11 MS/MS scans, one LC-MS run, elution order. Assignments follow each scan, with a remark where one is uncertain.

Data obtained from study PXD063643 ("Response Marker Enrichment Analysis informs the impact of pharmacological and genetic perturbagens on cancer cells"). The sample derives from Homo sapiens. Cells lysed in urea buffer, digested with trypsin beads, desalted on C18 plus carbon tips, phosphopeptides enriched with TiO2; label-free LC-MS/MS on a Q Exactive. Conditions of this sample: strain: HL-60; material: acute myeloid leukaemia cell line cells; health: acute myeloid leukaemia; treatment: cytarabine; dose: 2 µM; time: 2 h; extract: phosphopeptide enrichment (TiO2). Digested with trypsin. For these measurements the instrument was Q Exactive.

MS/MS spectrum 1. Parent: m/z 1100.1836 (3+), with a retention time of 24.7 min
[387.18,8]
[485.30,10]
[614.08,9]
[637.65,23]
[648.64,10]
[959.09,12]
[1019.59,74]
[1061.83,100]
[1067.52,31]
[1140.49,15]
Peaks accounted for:
485.30	y4
1019.59	y9
1140.49	b19++
1067.52	precursor-H3PO4+++
ID: SLENETLNKEEDC[+57.0215]HS[+79.9663]PTSKPPKPDQPLK
Confidence: 35%
Other contenders: SLENETLNKEEDC[+57.0215]HSPTS[+79.9663]KPPKPDQPLK, probability 10%; S[+79.9663]LENETLNKEEDC[+57.0215]HSPTSKPPKPDQPLK, probability 10%; SLENETLNKEEDC[+57.0215]HSPT[+79.9663]SKPPKPDQPLK, probability 5%

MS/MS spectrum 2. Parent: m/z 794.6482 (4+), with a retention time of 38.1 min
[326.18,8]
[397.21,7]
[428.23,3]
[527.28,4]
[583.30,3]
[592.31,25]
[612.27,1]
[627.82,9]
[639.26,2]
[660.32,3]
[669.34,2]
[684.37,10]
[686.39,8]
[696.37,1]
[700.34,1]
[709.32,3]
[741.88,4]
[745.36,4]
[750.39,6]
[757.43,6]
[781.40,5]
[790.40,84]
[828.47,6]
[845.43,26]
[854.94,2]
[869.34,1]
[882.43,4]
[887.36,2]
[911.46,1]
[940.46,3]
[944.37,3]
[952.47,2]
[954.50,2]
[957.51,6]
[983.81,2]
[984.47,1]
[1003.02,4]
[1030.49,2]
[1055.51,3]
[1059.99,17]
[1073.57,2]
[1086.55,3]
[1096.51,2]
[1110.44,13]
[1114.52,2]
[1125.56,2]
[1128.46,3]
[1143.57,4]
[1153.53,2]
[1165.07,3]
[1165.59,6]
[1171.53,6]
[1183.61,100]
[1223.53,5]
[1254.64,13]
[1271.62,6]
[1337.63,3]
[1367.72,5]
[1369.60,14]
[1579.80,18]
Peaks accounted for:
686.39	y6
757.43	y7 +A
828.47	y8 +A
957.51	y9 +E
1086.55	y10 +E
1183.61	y11 +P
592.31	y11++
1254.64	y12 +A
627.82	y12++
1367.72	y13 +L
684.37	y13++
741.88	y14++ +D
1579.80	y15 +P
790.40	y15++
527.28	y15+++
954.50	y18++ +SLQ
1003.02	y19++ +P
1114.52	b10
1171.53	b11 +G
1165.59	y11-H2O
583.30	y11-H2O++
781.40	y15-H2O++
845.43	y16-H2O++
1096.51	b10-H2O
1073.57	b11-H3PO4
1153.53	b11-H2O
1337.63	b13-H2O
952.47	b18-H2O++
1125.56	b22-H3PO4++
ID: VKPPPS[+79.9663]PTTEGPSLQPDLAPEEAAGTQRPK
Confidence: 75%
Other contenders: VKPPPSPT[+79.9663]TEGPSLQPDLAPEEAAGTQRPK, probability 10%; VKPPPSPTT[+79.9663]EGPSLQPDLAPEEAAGTQRPK, probability 5%

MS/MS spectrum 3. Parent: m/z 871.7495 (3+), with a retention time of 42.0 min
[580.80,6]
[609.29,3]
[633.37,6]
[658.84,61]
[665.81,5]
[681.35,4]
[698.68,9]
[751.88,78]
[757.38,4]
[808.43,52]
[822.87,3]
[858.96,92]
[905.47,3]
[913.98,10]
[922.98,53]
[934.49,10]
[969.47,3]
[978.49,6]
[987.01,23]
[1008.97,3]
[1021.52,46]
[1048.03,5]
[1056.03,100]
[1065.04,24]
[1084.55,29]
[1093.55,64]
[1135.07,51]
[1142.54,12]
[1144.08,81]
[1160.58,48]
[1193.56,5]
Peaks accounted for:
934.49	y9
1160.58	y11 +PE
580.80	y11++
658.84	y12++ +R
751.88	y13++ +W
808.43	y14++ +L
858.96	y15++ +T
922.98	y16++ +Q
987.01	y17++ +Q
1142.54	y20++ +GSS[+79.9663]
913.98	y16-H2O++
978.49	y17-NH3++
1021.52	y18-H3PO4++
1065.04	y19-H3PO4++
1093.55	y20-H3PO4++
1144.08	y21-H3PO4++
ID: EVTGSS[+79.9663]QQTLWRPEGTQSTATLR
Confidence: 90%
Other contenders: EVTGS[+79.9663]SQQTLWRPEGTQSTATLR, probability 10%
Modifications: phosphorylation on S6 | Elemental formula: C106H174N33O42P | Residues the ladder does not order: E1-T3, G4-S6, P13-E14, G15-R23

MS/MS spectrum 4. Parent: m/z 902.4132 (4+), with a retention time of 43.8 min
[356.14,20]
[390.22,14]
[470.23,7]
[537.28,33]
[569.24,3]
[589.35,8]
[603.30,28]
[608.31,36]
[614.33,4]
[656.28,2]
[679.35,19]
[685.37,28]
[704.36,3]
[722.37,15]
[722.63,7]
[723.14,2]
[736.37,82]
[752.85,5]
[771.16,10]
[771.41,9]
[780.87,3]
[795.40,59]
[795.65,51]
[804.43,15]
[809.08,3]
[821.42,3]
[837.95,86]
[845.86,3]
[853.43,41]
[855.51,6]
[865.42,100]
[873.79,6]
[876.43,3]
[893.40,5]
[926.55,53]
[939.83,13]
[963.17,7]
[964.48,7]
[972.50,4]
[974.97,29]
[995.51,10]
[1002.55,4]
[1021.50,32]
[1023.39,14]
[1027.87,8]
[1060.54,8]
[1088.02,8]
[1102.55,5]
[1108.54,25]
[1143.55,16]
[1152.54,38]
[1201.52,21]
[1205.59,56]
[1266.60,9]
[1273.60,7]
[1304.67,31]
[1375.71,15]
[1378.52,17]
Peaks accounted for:
537.28	y4
608.31	y5 +A
679.35	y6 +A
736.37	y7 +G
865.42	y8 +E
964.48	y9 +V
1021.50	y10 +G
1108.54	y11 +S
1205.59	y12 +P
603.30	y12++
780.87	y15++ +PEE
855.51	b8
926.55	b9 +A
1201.52	b21++
974.97	b18-H3PO4++
1088.02	b20-H3PO4++
1152.54	b21-H3PO4++
470.23	internal PSGVE
614.33	internal PPPPPQ
ID: KLPPPPPQAPPEEENES[+79.9663]EPEEPSGVEGAAFQSR
Confidence: 90%
Modifications: phosphorylation on S17 | Elemental formula: C153H233N40O59P | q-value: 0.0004 | Residues the ladder does not order: K1-Q8, P10-E18, P19-E21, F30-R33

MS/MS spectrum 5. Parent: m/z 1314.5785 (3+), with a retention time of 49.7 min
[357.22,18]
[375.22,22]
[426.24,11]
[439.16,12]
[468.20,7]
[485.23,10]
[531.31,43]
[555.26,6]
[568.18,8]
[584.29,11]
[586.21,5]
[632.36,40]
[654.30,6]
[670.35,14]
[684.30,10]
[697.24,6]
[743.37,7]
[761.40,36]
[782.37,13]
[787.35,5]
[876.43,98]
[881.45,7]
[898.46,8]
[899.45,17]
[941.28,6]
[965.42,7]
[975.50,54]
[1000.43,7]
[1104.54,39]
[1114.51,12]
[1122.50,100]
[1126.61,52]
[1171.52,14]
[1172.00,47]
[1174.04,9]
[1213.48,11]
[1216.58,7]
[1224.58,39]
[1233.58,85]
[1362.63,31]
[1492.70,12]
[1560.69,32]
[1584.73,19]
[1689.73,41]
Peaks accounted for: no ion series assigned
ID: none found

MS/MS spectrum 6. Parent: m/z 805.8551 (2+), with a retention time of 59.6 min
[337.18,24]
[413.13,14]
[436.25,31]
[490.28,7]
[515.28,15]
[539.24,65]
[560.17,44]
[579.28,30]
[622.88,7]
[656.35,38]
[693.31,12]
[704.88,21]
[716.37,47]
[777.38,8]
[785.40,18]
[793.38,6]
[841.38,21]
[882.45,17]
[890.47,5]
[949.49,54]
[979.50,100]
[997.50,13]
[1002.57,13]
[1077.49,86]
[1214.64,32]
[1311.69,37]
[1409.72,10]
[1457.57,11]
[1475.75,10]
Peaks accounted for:
490.28	y4
716.37	y6 +PE
1077.49	y9 +PPS[+79.9663]
539.24	y9++
785.40	y7-H3PO4
882.45	y8-H3PO4
979.50	y9-H3PO4
337.18	b4-H3PO4
436.25	b5-H3PO4
ID: S[+79.9663]PGLVPPS[+79.9663]PEFAPR
Confidence: 90%
Modifications: phosphorylation on S1 and phosphorylation on S8 | Elemental formula: C67H105N17O25P2 | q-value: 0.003 | Residues the ladder does not order: S1-V5, P6-S8, P9-E10, F11-R14

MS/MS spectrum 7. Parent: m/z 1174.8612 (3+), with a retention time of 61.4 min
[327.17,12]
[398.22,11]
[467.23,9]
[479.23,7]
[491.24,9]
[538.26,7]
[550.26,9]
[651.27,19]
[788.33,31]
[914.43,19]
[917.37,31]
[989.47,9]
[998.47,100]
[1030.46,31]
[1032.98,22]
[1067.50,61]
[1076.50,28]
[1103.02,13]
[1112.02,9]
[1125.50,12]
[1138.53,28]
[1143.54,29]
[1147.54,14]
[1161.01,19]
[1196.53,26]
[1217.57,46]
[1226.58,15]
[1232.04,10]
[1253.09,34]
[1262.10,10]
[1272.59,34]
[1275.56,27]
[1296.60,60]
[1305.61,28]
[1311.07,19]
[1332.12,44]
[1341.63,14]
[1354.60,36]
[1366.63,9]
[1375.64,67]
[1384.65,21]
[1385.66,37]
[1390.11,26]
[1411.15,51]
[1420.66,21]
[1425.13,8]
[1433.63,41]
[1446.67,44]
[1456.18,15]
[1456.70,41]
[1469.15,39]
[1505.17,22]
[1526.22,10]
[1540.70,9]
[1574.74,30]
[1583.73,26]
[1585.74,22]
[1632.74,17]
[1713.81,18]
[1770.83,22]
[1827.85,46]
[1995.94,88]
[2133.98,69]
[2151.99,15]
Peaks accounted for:
491.24	y4
651.27	y5 +C[+57.0215]
788.33	y6 +H
917.37	y7 +E
1030.46	y8 +L
1143.54	y9 +L
1272.59	y10 +E
1385.66	y11 +L
1456.70	y12 +A
1585.74	y13 +E
1713.81	y15 +GA
1770.83	y16 +G
1827.85	y17 +G
914.43	y17++
1995.94	y19 +PA
998.47	y19++
1125.50	y21++ +SS[+79.9663]
1161.01	y22++ +A
1196.53	y23++ +A
1232.04	y24++ +A
1275.56	y25++ +S
1311.07	y26++ +A
1354.60	y27++ +S
1390.11	y28++ +A
1433.63	y29++ +S
1469.15	y30++ +A
989.47	y19-H2O++
1032.98	y20-H3PO4++
2151.99	y21-H3PO4
1076.50	y21-H3PO4++
1112.02	y22-H3PO4++
1147.54	y23-H3PO4++
1226.58	y25-H3PO4++
1262.10	y26-H3PO4++
1305.61	y27-H3PO4++
1384.65	y29-H3PO4++
1425.13	y29-NH3++
ID: STAPSAAASASASAAASS[+79.9663]PAGGGAEALELLEHC[+57.0215]GVC[+57.0215]R
Confidence: 98%
Modifications: phosphorylation on S18, carbamidomethylation on C33 and carbamidomethylation on C36 | Elemental formula: C139H229N44O57PS2 | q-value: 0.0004 | Residues the ladder does not order: S1-A7, S17-S18, P19-A20, G23-A24, G34-R37

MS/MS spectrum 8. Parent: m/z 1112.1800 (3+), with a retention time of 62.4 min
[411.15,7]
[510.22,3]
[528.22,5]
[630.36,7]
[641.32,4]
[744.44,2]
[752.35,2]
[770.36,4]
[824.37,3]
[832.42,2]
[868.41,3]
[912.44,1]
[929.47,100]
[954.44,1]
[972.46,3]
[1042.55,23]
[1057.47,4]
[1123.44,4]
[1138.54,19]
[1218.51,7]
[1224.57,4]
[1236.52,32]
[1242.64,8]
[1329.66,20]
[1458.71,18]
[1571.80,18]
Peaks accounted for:
630.36	y6
832.42	y8 +SD
929.47	y9 +P
1042.55	y10 +L
1242.64	y12 +EA
1329.66	y13 +S
1458.71	y14 +E
1571.80	y15 +I
641.32	b7
770.36	b8 +E
1123.44	b11 +S[+79.9663]DA
1236.52	b12 +L
912.44	y9-NH3
1138.54	b12-H3PO4
1218.51	b12-H2O
954.44	b19-H3PO4++
ID: SPGKAEAES[+79.9663]DALPDDTVIESEALPSDIAAEAR
Confidence: 70%
Other contenders: S[+79.9663]PGKAEAESDALPDDTVIESEALPSDIAAEAR, probability 20%

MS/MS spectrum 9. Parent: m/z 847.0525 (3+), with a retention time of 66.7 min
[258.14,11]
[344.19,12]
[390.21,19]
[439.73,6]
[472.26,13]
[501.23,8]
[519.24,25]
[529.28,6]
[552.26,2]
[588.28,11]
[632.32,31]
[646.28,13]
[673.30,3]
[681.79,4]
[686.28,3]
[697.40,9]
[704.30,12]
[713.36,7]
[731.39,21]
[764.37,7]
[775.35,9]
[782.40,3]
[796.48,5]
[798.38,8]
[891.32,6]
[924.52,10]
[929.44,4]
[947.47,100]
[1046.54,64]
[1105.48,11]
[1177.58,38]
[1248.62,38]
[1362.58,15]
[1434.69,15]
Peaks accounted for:
519.24	y4
632.32	y5 +L
731.39	y6 +V
947.47	y8 +TD
1046.54	y9 +V
1177.58	y10 +M
1248.62	y11 +A
1434.69	y13 +GE
472.26	b4
529.28	b5 +G
713.36	b7 +PS
1105.48	b10 +S[+79.9663]PQ
1362.58	b13 +GEA
501.23	y4-H2O
ID: MVIQGPSS[+79.9663]PQGEAMVTDVLEDQK
Confidence: 90%
Other contenders: MVIQGPS[+79.9663]SPQGEAMVTDVLEDQK, probability 10%
Modifications: phosphorylation on S8 | Elemental formula: C103H172N27O41PS2 | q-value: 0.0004 | Residues the ladder does not order: M1-Q4, P6-S7, S8-Q10, G11-E12, T16-D17, E20-K23

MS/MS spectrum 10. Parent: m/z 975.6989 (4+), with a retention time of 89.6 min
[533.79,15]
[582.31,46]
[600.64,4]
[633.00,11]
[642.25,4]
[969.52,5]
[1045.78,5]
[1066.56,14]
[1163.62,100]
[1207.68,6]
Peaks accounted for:
969.52	y8
1066.56	y9 +P
533.79	y9++
1163.62	y10 +P
582.31	y10++
ID: SVNEDDNPPS[+79.9663]PIGGDM[+15.9949]MDSLISQLQPPPQQQPFPK
Confidence: 30%
Other contenders: SVNEDDNPPSPIGGDM[+15.9949]MDSLIS[+79.9663]QLQPPPQQQPFPK, probability 10%; SVNEDDNPPSPIGGDM[+15.9949]MDS[+79.9663]LISQLQPPPQQQPFPK, probability 5%; S[+79.9663]VNEDDNPPSPIGGDM[+15.9949]MDSLISQLQPPPQQQPFPK, probability 5%

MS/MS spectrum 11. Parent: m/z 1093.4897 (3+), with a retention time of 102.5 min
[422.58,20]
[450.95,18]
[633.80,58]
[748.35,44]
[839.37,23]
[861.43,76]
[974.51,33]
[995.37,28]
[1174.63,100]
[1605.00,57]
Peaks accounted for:
748.35	y6
861.43	y7 +L
974.51	y8 +L
1174.63	y10 +SL
ID: C[+57.0215]GLGQENS[+79.9663]DNEHLVENEVSLLLEESDLR
Confidence: 55%